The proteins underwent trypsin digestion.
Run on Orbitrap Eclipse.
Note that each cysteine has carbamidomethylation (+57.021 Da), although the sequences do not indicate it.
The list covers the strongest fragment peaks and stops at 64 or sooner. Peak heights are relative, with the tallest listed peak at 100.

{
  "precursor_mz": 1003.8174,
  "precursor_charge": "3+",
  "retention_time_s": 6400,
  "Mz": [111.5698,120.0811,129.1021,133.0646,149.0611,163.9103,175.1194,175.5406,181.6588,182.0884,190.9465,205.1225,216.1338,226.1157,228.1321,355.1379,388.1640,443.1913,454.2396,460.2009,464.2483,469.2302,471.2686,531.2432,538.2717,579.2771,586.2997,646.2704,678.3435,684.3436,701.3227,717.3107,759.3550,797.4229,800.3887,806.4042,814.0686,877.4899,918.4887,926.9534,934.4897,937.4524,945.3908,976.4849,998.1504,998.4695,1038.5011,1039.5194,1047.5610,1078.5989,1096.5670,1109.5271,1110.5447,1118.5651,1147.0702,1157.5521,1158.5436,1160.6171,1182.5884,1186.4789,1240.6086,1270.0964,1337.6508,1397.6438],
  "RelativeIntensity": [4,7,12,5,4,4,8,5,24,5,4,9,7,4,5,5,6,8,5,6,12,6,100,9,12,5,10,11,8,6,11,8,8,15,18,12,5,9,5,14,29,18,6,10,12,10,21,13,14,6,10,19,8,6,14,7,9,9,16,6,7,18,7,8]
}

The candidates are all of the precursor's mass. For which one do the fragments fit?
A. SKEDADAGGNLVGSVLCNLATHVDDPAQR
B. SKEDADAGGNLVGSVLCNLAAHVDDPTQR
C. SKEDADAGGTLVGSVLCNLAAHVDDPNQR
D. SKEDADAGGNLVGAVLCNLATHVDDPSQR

Selected: A, SKEDADAGGNLVGSVLCNLATHVDDPAQR. Matches among the b and y ions: 24 for A, 17 for B, 11 for C and 15 for D.

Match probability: 0.99
Annotation:
ion	m/z
y1	175.12
b2	216.13
int. LCN	388.16
y4-NH3	454.24
b4	460.20
y8++	469.23
y4	471.27
b5	531.24
b12++	579.28
y5	586.30
b6	646.27
y6	701.32
b7	717.31
y7	800.39
y17++	926.95
y8	937.45
b10	945.39
y18++	976.48
parent-NH3+++	998.15
y9	1038.50
y10	1109.53
y21++	1118.57
y22++	1147.07
b12	1157.55
y23++	1182.59
b25++	1270.10
y27++	1397.64